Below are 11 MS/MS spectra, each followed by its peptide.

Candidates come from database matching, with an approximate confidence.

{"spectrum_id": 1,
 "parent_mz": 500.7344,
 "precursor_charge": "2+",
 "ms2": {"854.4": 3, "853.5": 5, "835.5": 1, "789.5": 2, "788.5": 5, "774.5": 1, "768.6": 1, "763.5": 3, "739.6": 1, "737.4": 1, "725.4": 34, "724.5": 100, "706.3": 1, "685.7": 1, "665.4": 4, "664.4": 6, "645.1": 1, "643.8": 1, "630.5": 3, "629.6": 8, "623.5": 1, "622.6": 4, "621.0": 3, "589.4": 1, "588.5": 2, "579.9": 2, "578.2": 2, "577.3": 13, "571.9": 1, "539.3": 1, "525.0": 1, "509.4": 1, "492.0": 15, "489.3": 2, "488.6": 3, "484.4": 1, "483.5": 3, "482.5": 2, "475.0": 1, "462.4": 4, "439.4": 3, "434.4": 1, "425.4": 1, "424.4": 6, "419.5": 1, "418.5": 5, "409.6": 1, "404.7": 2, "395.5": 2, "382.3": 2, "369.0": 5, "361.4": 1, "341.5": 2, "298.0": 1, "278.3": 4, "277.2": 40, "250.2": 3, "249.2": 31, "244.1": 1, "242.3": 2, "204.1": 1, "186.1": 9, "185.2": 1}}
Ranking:
1) FEFDTVDK (0.99)
Bond coverage: 5 of 7
Fragment annotation: 462.4 -> y4+ | 577.3 -> y5+ | 724.5 -> y6+ | 853.5 -> y7+ | 277.2 -> b2+ | 424.4 -> b3+ | 854.4 -> b7+ | 249.2 -> a2+ | 492.0 -> parent-H2O++ | 425.4 -> b3+ isotope | 578.2 -> y5+ isotope | 725.4 -> y6+ isotope

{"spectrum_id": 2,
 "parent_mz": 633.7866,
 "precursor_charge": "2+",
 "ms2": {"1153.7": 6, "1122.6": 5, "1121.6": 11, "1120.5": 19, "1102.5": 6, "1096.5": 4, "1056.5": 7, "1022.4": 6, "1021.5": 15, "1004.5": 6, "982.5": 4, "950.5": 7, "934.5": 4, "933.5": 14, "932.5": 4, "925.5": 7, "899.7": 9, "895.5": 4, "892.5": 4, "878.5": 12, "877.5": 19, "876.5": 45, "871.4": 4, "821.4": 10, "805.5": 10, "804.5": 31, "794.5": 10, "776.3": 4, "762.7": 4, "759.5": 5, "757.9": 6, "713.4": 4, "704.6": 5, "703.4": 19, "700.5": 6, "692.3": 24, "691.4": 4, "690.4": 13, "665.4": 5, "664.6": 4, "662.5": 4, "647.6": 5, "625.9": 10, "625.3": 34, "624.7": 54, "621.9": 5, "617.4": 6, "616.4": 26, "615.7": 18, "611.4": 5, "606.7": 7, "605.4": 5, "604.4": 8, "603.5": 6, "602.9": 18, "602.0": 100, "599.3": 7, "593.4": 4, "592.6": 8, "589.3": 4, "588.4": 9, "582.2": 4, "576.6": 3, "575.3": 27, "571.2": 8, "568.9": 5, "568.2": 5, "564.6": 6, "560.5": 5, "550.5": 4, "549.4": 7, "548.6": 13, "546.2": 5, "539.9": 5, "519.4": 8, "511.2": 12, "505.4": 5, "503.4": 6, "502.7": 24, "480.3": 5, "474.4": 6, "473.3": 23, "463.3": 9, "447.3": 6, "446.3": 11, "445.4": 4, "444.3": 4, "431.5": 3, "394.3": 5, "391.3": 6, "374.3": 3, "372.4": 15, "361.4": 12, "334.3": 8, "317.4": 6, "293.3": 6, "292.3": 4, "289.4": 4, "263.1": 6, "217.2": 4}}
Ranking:
1) M[Oxidation]DKWDEEAVK (0.99)
Bond coverage: 8 of 9
Fragment annotation: 317.4 -> y3+ | 446.3 -> y4+ | 575.3 -> y5+ | 690.4 -> y6+ | 876.5 -> y7+ | 263.1 -> b2+ | 391.3 -> b3+ | 692.3 -> b5+ | 821.4 -> b6+ | 950.5 -> b7+ | 1021.5 -> b8+ | 1120.5 -> b9+ | 374.3 -> b3-NH3+ | 932.5 -> b7-H2O+ | 624.7 -> parent-H2O++ | 691.4 -> y6+ isotope | 877.5 -> y7+ isotope | 1022.4 -> b8+ isotope | 1121.6 -> b9+ isotope

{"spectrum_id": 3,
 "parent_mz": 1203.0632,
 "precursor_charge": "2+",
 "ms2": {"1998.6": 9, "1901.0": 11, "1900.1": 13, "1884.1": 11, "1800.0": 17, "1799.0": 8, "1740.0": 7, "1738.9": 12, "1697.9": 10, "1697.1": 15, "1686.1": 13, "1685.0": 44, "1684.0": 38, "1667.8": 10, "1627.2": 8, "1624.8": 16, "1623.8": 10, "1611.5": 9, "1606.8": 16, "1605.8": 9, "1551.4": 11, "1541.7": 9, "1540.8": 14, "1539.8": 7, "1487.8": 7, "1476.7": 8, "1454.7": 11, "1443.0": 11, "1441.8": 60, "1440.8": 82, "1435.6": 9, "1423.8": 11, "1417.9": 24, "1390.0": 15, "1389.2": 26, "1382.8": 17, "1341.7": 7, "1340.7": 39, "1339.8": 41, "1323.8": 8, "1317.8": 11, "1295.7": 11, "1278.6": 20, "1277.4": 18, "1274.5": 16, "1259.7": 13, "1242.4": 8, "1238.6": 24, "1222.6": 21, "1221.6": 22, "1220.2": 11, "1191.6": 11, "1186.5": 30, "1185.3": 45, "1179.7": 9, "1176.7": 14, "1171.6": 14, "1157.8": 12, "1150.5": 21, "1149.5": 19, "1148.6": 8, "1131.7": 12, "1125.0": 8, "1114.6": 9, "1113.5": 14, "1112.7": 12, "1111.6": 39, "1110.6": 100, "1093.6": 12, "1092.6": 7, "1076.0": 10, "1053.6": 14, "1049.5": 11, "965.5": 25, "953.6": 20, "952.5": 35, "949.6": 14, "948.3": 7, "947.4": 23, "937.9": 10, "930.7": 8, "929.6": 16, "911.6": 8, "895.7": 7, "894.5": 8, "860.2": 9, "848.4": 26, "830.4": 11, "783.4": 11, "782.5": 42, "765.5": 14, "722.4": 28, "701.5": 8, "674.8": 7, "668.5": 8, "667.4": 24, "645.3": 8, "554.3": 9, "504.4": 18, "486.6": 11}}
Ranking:
1) VTASFTDGSVTTQGTGIDYENNK (0.99)
Bond coverage: 12 of 22
Fragment annotation: 504.4 -> y4+ | 667.4 -> y5+ | 782.5 -> y6+ | 952.5 -> y8+ | 1053.6 -> y9+ | 1110.6 -> y10+ | 1238.6 -> y11+ | 1339.8 -> y12+ | 1440.8 -> y13+ | 1539.8 -> y14+ | 1684.0 -> y16+ | 1799.0 -> y17+ | 722.4 -> b7+ | 965.5 -> b10+ | 1295.7 -> b13+ | 1623.8 -> b17+ | 1738.9 -> b18+ | 1092.6 -> y10-H2O+ | 1093.6 -> y10-NH3+ | 1221.6 -> y11-NH3+ | 848.4 -> b9-H2O+ | 1278.6 -> b13-NH3+ | 1605.8 -> b17-H2O+ | 1606.8 -> b17-NH3+ | 668.5 -> y5+ isotope | 783.4 -> y6+ isotope | 953.6 -> y8+ isotope | 1111.6 -> y10+ isotope | 1340.7 -> y12+ isotope | 1441.8 -> y13+ isotope | 1685.0 -> y16+ isotope | 1740.0 -> b18+ isotope

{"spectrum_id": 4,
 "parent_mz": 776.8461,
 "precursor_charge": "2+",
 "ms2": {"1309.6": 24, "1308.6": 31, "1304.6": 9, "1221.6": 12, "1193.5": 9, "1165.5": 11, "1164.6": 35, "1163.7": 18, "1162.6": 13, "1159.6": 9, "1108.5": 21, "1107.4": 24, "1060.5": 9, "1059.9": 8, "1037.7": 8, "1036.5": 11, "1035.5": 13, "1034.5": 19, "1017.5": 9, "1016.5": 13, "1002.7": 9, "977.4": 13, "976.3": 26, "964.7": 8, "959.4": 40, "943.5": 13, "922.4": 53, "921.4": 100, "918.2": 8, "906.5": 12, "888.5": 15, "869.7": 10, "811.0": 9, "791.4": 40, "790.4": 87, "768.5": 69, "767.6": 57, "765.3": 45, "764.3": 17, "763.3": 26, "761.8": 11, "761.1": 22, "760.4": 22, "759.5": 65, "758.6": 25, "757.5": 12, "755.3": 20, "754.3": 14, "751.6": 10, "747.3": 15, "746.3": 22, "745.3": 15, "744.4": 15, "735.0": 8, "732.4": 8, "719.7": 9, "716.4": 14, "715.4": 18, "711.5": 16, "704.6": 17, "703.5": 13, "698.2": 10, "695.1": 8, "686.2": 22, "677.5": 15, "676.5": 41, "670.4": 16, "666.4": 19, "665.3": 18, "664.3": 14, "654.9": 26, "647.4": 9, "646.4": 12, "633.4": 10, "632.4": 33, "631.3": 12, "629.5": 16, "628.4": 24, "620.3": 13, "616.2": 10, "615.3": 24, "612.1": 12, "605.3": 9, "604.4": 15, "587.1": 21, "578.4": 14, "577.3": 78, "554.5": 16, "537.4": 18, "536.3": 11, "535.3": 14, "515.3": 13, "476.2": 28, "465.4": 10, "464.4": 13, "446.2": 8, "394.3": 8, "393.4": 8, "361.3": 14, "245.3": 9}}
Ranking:
1) MLSNWMNVTDEGR (0.99)
Bond coverage: 10 of 12
Fragment annotation: 361.3 -> y3+ | 476.2 -> y4+ | 577.3 -> y5+ | 676.5 -> y6+ | 790.4 -> y7+ | 921.4 -> y8+ | 1107.4 -> y9+ | 554.5 -> y9++ | 1221.6 -> y10+ | 1308.6 -> y11+ | 654.9 -> y11++ | 711.5 -> y12++ | 245.3 -> b2+ | 446.2 -> b4+ | 632.4 -> b5+ | 763.3 -> b6+ | 615.3 -> b5-NH3+ | 746.3 -> b6-NH3+ | 959.4 -> b8-NH3+ | 767.6 -> parent-H2O++ | 578.4 -> y5+ isotope | 616.2 -> b5-NH3+ isotope | 633.4 -> b5+ isotope | 677.5 -> y6+ isotope | 791.4 -> y7+ isotope | 922.4 -> y8+ isotope | 1309.6 -> y11+ isotope

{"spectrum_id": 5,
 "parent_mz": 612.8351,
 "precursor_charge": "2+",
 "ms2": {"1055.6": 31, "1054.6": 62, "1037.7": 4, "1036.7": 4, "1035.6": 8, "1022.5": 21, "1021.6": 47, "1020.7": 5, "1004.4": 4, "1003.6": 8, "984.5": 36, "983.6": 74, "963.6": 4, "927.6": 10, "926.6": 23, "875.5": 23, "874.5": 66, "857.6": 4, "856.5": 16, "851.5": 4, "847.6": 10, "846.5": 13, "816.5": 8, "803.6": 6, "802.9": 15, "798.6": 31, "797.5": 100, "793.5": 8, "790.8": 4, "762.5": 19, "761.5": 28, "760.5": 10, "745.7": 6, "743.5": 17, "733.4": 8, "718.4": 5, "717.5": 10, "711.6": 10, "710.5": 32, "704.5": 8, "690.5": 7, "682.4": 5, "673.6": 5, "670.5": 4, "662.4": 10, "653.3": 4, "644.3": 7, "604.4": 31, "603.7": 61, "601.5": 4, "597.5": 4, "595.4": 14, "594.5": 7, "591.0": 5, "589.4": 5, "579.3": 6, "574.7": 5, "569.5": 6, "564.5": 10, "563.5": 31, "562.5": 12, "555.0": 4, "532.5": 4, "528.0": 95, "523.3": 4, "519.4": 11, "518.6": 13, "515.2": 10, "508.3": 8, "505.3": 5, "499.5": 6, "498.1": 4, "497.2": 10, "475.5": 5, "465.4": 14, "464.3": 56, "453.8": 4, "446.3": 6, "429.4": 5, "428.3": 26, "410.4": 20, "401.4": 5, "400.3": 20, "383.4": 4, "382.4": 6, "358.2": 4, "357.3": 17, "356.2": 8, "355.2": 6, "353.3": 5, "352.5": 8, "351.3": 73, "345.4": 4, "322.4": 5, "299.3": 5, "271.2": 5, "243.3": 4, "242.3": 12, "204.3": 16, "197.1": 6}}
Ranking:
1) GLAGESFVIFGK (0.99)
Bond coverage: 9 of 11
Fragment annotation: 204.3 -> y2+ | 351.3 -> y3+ | 464.3 -> y4+ | 563.5 -> y5+ | 710.5 -> y6+ | 797.5 -> y7+ | 926.6 -> y8+ | 983.6 -> y9+ | 1054.6 -> y10+ | 528.0 -> y10++ | 242.3 -> b3+ | 299.3 -> b4+ | 428.3 -> b5+ | 515.2 -> b6+ | 662.4 -> b7+ | 761.5 -> b8+ | 874.5 -> b9+ | 1021.6 -> b10+ | 446.3 -> y4-H2O+ | 410.4 -> b5-H2O+ | 497.2 -> b6-H2O+ | 644.3 -> b7-H2O+ | 856.5 -> b9-H2O+ | 1003.6 -> b10-H2O+ | 271.2 -> a4+ | 400.3 -> a5+ | 846.5 -> a9+ | 603.7 -> parent-H2O++ | 352.5 -> y3+ isotope | 429.4 -> b5+ isotope | 465.4 -> y4+ isotope | 498.1 -> b6-H2O+ isotope | 564.5 -> y5+ isotope | 711.6 -> y6+ isotope | 798.6 -> y7+ isotope | 857.6 -> b9-H2O+ isotope | 875.5 -> b9+ isotope | 927.6 -> y8+ isotope | 984.5 -> y9+ isotope | 1022.5 -> b10+ isotope | 1055.6 -> y10+ isotope

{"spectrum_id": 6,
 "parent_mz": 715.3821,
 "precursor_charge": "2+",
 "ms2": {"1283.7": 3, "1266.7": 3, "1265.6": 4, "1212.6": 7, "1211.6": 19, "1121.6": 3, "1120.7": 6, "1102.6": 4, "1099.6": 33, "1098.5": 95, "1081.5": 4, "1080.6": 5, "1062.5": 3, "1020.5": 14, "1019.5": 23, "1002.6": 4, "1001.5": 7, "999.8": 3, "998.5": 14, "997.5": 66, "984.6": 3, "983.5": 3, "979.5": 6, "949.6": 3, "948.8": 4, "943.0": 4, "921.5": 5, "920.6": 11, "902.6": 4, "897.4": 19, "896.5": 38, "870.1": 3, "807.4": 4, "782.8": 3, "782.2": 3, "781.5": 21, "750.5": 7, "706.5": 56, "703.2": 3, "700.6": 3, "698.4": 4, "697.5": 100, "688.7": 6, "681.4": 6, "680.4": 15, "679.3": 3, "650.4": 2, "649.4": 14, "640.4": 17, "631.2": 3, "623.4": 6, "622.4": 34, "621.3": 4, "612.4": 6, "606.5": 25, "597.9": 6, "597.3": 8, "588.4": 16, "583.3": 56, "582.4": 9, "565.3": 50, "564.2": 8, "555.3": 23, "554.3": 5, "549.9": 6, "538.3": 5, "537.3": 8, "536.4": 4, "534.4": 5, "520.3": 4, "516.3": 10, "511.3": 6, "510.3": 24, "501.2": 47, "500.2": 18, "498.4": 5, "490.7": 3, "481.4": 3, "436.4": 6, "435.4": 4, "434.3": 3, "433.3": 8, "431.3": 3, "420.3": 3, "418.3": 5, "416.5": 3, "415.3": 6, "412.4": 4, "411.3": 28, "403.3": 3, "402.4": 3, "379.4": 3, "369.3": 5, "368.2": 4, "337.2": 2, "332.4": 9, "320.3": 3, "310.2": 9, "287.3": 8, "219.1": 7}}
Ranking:
1) FAITTDTGIVTYK (0.99)
Bond coverage: 11 of 12
Fragment annotation: 310.2 -> y2+ | 411.3 -> y3+ | 510.3 -> y4+ | 680.4 -> y6+ | 781.5 -> y7+ | 896.5 -> y8+ | 997.5 -> y9+ | 1098.5 -> y10+ | 1211.6 -> y11+ | 606.5 -> y11++ | 219.1 -> b2+ | 433.3 -> b4+ | 649.4 -> b6+ | 750.5 -> b7+ | 807.4 -> b8+ | 920.6 -> b9+ | 1019.5 -> b10+ | 1120.7 -> b11+ | 1283.7 -> b12+ | 979.5 -> y9-H2O+ | 1080.6 -> y10-H2O+ | 597.3 -> y11-H2O++ | 415.3 -> b4-H2O+ | 516.3 -> b5-H2O+ | 1001.5 -> b10-H2O+ | 1102.6 -> b11-H2O+ | 621.3 -> a6+ | 706.5 -> parent-H2O++ | 412.4 -> y3+ isotope | 434.3 -> b4+ isotope | 511.3 -> y4+ isotope | 650.4 -> b6+ isotope | 681.4 -> y6+ isotope | 897.4 -> y8+ isotope | 921.5 -> b9+ isotope | 998.5 -> y9+ isotope | 1002.6 -> b10-H2O+ isotope | 1020.5 -> b10+ isotope | 1099.6 -> y10+ isotope | 1121.6 -> b11+ isotope | 1212.6 -> y11+ isotope

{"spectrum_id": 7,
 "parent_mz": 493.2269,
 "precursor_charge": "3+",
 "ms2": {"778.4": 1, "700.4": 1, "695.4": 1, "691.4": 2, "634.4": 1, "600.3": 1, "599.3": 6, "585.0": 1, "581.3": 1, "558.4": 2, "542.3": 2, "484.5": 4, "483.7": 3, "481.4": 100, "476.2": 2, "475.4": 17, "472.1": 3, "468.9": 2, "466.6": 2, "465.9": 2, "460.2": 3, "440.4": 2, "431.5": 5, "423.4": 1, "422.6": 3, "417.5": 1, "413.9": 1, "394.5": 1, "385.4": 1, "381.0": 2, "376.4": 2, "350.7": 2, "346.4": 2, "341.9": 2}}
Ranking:
1) YKDNLGSTGTM[Oxidation]M[Oxidation]K (0.90)
Bond coverage: 4 of 12
Fragment annotation: 599.3 -> y5+ | 350.7 -> y6++ | 422.6 -> y8++ | 346.4 -> b6++ | 440.4 -> b8++ | 600.3 -> y5+ isotope

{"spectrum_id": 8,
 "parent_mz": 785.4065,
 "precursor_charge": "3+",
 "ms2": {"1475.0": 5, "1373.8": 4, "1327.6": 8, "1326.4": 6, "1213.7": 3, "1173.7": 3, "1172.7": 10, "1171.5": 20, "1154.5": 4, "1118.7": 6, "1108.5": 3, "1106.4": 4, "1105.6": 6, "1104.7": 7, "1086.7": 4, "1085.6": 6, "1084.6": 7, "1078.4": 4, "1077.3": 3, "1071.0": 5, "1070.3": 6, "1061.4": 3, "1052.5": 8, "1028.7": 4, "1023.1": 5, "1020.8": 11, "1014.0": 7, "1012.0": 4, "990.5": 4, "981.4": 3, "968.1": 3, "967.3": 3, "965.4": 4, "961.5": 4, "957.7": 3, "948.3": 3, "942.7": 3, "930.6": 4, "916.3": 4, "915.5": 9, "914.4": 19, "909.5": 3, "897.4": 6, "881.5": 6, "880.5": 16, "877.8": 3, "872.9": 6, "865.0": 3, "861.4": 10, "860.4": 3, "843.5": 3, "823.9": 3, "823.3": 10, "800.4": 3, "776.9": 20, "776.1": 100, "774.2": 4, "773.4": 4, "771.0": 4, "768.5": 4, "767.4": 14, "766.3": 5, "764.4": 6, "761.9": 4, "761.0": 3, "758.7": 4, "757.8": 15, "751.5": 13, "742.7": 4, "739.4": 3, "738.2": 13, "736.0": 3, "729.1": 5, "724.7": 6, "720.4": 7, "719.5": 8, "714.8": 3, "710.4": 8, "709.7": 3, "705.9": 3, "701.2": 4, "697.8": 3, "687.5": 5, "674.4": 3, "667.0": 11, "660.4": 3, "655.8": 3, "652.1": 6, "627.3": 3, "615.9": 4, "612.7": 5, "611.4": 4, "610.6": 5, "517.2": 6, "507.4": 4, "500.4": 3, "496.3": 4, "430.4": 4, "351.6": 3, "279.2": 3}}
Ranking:
1) VTITTVDTATDLAATGLVDGEYK (0.99)
Bond coverage: 7 of 22
Fragment annotation: 496.3 -> y4+ | 710.4 -> y6+ | 880.5 -> y8+ | 981.4 -> y9+ | 1052.5 -> y10+ | 1020.8 -> y20++ | 1118.7 -> b11+ | 1373.8 -> b14+ | 738.2 -> b15++ | 861.4 -> y17-H2O++ | 757.8 -> b16-H2O++ or b16-NH3++ | 823.3 -> y7+ or b17++ | 881.5 -> y8+ isotope

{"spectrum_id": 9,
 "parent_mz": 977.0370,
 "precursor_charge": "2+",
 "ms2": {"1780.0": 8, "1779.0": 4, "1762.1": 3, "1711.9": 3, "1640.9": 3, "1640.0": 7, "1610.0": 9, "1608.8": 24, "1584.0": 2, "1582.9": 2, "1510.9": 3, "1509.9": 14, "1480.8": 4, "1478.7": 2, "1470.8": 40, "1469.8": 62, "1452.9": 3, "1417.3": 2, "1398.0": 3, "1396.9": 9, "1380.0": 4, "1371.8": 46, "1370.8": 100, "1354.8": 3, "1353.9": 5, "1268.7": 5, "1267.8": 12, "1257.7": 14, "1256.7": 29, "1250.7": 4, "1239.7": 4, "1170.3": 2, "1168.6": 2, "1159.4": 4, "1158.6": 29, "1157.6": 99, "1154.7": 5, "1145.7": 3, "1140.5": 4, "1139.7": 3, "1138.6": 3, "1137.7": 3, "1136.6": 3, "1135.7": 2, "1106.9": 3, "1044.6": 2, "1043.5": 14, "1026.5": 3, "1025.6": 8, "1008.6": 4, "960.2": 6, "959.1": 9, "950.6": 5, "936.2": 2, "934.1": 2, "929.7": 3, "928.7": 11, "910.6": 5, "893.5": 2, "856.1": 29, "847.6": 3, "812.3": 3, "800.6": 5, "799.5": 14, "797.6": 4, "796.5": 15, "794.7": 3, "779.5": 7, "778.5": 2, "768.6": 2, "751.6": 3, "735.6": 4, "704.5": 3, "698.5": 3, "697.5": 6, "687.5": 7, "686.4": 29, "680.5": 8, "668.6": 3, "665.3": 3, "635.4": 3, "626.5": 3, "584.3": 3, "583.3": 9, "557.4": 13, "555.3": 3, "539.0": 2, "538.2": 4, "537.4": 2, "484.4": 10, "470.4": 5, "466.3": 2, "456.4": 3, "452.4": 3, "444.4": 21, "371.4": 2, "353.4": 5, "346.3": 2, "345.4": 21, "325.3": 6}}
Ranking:
1) IEAGIVNVNDEIEIVGIR (0.99)
Bond coverage: 15 of 17
Fragment annotation: 345.4 -> y3+ | 444.4 -> y4+ | 557.4 -> y5+ | 686.4 -> y6+ | 799.5 -> y7+ | 928.7 -> y8+ | 1043.5 -> y9+ | 1157.6 -> y10+ | 1256.7 -> y11+ | 1370.8 -> y12+ | 1469.8 -> y13+ | 735.6 -> y13++ | 1582.9 -> y14+ | 1640.0 -> y15+ | 856.1 -> y16++ | 371.4 -> b4+ | 484.4 -> b5+ | 583.3 -> b6+ | 697.5 -> b7+ | 796.5 -> b8+ | 1025.6 -> b10+ | 1154.7 -> b11+ | 1267.8 -> b12+ | 1396.9 -> b13+ | 1509.9 -> b14+ | 1608.8 -> b15+ | 1779.0 -> b17+ | 1139.7 -> y10-H2O+ | 466.3 -> b5-H2O+ | 680.5 -> b7-NH3+ | 778.5 -> b8-H2O+ | 779.5 -> b8-NH3+ | 893.5 -> b9-NH3+ | 1008.6 -> b10-NH3+ | 1136.6 -> b11-H2O+ | 1137.7 -> b11-NH3+ | 1250.7 -> b12-NH3+ | 456.4 -> a5+ | 555.3 -> a6+ | 768.6 -> a8+ | 584.3 -> b6+ isotope | 687.5 -> y6+ isotope | 698.5 -> b7+ isotope | 797.6 -> b8+ isotope | 800.6 -> y7+ isotope | 929.7 -> y8+ isotope | 1044.6 -> y9+ isotope | 1138.6 -> b11-NH3+ isotope | 1158.6 -> y10+ isotope | 1257.7 -> y11+ isotope | 1268.7 -> b12+ isotope | 1371.8 -> y12+ isotope | 1398.0 -> b13+ isotope | 1470.8 -> y13+ isotope | 1510.9 -> b14+ isotope | 1584.0 -> y14+ isotope | 1610.0 -> b15+ isotope | 1640.9 -> y15+ isotope

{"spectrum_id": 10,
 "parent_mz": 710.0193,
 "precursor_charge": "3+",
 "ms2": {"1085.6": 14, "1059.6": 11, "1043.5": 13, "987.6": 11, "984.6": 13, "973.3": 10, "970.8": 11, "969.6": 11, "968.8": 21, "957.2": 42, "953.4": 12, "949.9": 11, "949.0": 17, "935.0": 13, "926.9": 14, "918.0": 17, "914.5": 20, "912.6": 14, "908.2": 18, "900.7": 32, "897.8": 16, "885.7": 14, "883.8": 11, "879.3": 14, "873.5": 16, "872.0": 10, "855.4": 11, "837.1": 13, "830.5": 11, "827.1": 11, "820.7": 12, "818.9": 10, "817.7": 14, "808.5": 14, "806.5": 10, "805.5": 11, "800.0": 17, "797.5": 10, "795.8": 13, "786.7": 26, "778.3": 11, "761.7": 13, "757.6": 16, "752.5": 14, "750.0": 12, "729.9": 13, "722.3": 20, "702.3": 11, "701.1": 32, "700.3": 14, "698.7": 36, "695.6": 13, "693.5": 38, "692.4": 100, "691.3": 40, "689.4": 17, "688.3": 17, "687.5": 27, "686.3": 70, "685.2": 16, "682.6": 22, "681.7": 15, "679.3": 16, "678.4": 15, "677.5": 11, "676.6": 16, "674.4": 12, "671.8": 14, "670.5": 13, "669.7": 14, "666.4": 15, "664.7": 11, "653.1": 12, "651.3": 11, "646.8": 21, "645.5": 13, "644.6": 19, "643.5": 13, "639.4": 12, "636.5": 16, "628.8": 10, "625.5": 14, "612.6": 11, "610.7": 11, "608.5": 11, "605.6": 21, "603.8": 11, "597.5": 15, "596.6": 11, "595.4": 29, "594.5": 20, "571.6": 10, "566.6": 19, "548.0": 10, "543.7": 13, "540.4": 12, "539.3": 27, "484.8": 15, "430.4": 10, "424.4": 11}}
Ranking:
1) NTLGTADSLIVEDLFDNYK (0.99)
Bond coverage: 10 of 18
Fragment annotation: 424.4 -> y3+ | 539.3 -> y4+ | 686.3 -> y5+ | 914.5 -> y7+ | 1043.5 -> y8+ | 685.2 -> y11++ | 872.0 -> y15++ | 900.7 -> y16++ | 957.2 -> y17++ | 873.5 -> b9+ | 1085.6 -> b11+ | 540.4 -> y4+ isotope | 687.5 -> y5+ isotope

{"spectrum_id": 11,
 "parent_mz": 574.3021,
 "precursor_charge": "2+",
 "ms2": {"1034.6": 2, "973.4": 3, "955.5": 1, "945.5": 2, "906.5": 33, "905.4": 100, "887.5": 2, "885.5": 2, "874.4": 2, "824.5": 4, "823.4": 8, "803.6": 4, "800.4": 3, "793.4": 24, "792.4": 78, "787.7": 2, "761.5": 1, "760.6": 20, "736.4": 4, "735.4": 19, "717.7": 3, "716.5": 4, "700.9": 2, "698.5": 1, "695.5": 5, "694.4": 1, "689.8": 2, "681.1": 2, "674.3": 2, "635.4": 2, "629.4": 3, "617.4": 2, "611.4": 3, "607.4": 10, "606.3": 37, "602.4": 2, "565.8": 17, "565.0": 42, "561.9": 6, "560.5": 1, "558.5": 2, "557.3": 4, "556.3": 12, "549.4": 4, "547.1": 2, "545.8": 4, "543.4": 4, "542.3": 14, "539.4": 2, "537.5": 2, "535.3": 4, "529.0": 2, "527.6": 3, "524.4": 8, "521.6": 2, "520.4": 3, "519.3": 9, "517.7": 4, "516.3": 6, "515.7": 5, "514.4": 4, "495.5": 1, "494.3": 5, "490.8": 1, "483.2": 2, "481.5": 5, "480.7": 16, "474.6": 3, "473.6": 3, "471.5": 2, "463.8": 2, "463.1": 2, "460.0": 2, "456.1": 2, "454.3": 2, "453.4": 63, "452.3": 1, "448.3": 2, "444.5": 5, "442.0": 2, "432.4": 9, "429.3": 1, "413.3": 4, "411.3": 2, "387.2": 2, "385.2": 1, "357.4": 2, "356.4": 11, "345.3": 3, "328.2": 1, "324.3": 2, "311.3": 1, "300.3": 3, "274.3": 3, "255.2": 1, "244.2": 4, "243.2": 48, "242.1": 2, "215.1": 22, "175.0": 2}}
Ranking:
1) LEIGESSSAVR (0.90)
2) LELGESSSAVR (0.10)
These differ only by I and L, which have the same mass.
Bond coverage: 9 of 10
Fragment annotation (first sequence): 274.3 -> y2+ | 345.3 -> y3+ | 432.4 -> y4+ | 519.3 -> y5+ | 606.3 -> y6+ | 735.4 -> y7+ | 792.4 -> y8+ | 905.4 -> y9+ | 453.4 -> y9++ | 243.2 -> b2+ | 356.4 -> b3+ | 413.3 -> b4+ | 542.3 -> b5+ | 629.4 -> b6+ | 716.5 -> b7+ | 973.4 -> b10+ | 524.4 -> b5-H2O+ | 611.4 -> b6-H2O+ | 215.1 -> a2+ | 565.0 -> parent-H2O++ | 357.4 -> b3+ isotope | 520.4 -> y5+ isotope | 543.4 -> b5+ isotope | 607.4 -> y6+ isotope | 736.4 -> y7+ isotope | 793.4 -> y8+ isotope | 906.5 -> y9+ isotope

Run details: The study's record names Bathymodiolus thermophilus and Bathymodiolus azoricus. Recorded for this sample: material: gill tissue. Protease: trypsin. Low-resolution MS/MS; allow 0.5 m/z on fragment masses.